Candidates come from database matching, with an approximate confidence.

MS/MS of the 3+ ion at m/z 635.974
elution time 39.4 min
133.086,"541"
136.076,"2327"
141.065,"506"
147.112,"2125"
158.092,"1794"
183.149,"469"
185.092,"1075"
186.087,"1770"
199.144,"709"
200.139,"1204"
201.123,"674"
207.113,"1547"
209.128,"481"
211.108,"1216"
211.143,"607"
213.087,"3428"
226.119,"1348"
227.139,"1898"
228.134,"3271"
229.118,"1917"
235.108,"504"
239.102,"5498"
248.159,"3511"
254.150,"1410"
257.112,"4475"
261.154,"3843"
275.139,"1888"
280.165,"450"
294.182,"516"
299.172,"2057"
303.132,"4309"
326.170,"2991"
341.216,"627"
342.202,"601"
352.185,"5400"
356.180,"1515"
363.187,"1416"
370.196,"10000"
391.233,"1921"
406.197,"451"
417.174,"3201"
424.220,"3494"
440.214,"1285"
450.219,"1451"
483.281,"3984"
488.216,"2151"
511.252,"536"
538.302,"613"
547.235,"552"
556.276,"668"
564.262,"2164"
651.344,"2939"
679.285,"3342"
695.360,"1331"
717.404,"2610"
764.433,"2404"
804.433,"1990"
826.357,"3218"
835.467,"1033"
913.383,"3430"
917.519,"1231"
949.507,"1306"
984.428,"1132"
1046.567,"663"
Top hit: [+26.0157]-ETILPDLNASFDNSDTK (prob. 0.90)
Modifications: an acetaldehyde adduct on the N-terminus
Share of listed intensity explained: 61%
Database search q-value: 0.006
Protein: Histone-lysine N-methyltransferase, H3 lysine-79 specific (DOT1, Q04089)
Species: Saccharomyces cerevisiae
Measured neutral mass: 1904.900 Da
Order not fixed by the main ion series: E1-T2, P5-D6, L7-N8
Peaks accounted for: y1 +K 147.112; y2 +T 248.159; y3 +D 363.187; y4 +S 450.219; y5 +N 564.262; y6 +D 679.285; y7 +F 826.357; y8 +S 913.383; y9 +A 984.428; b2 +[+26.0157]-ET 257.112; b3 +I 370.196; b4 +L 483.281; b6 +PD 695.360; y5-NH3 547.235; b2-H2O 239.102; b3-H2O 352.185; a2 229.118; a3 342.202; int NA-CO 158.092; int LP-CO 183.149; int PD-CO 185.092; int NA 186.087; int LN-CO 200.139; int SF-CO 207.113; int LP 211.143; int PD 213.087; int LN 228.134; int SF 235.108; int LNA 299.172; int LPD 326.170; int PDLN 440.214; int PDLNA 511.252

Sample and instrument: organism=Saccharomyces cerevisiae. Sample details: material: purified Dot1p protein (gel band). Digestion enzyme: trypsin. Tandem mass spectra were obtained on Q Exactive HF.